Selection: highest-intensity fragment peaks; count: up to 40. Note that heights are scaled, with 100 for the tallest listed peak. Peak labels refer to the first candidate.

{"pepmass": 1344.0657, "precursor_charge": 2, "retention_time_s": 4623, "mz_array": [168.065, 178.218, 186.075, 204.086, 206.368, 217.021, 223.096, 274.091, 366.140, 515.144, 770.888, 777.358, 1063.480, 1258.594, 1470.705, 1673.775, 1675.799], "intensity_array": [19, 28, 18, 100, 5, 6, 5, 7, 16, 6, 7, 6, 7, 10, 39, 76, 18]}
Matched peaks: no ion series assigned
Matches: unassigned
Precursor neutral mass: 2686.117 Da

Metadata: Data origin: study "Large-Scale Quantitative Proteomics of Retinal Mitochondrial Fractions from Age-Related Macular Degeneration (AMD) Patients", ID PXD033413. The sample analysed here came from Homo sapiens. Sample conditions: material: retinal pigment epithelium, organelle-enriched fraction; clinical group: early AMD (Minnesota Grading System stage 2). Enzymatic digestion was performed using trypsin. Instrument of acquisition: Orbitrap Fusion Lumos.